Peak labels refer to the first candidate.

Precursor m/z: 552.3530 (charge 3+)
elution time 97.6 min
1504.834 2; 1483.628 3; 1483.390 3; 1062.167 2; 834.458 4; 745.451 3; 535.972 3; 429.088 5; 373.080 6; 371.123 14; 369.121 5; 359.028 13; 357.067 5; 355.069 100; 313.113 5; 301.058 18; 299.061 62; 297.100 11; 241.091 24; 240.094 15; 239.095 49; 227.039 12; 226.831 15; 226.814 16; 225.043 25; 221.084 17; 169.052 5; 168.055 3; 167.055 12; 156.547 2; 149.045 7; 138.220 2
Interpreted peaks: none made
Peptide matches: unidentified
Neutral mass: 1654.037 Da

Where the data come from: The analysed material came from Bdellovibrio bacteriovorus HD100. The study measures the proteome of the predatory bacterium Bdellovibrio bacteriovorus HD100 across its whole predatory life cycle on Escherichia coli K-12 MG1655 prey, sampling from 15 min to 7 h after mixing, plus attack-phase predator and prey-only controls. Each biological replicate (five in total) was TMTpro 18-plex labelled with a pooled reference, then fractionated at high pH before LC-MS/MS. Recorded for this sample: strain: HD100 and K-12 MG1655; material: cell pellet; genotype: wild type; medium: Ca/HEPES buffer. Protease for the digest: trypsin. The instrument was Orbitrap Fusion Lumos.